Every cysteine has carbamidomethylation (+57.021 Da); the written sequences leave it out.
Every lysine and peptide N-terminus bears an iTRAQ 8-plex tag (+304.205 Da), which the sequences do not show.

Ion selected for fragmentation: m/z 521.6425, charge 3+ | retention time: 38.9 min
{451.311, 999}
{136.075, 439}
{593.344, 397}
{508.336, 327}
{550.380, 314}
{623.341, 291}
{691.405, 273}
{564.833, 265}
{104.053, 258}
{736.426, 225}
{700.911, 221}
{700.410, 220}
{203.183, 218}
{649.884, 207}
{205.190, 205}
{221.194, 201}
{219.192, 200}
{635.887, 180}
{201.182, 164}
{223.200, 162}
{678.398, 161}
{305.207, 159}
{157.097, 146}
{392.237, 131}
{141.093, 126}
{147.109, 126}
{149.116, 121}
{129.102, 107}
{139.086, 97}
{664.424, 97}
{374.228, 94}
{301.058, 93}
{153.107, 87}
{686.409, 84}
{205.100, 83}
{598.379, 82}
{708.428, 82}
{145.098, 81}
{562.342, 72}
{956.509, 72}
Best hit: GFGGIYGVGK
Confidence: near certain, 99%
Calculated mass: 1561.9078 Da
Precursor error: -1.4 ppm
Share of listed intensity explained: 32%
Protein: Putative aminopeptidase NPEPL1 (C7M84_008562, A0A423T948)
Taxon: Penaeus vannamei
Neutral mass: 1561.906 Da
Peak labels: 451.311 y1; 508.336 y2; 664.424 y4; 623.341 b4; 736.426 b5; 956.509 b7; 708.428 a5; 136.075 imm(Y)

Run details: The biological material was derived from Penaeus vannamei. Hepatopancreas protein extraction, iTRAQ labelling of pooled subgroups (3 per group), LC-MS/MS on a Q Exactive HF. Sample details: material: hepatopancreas; treatment: white spot syndrome virus infection; time: 12 h post infection. The digest was prepared with trypsin. The experiment used Q Exactive HF as its mass spectrometer.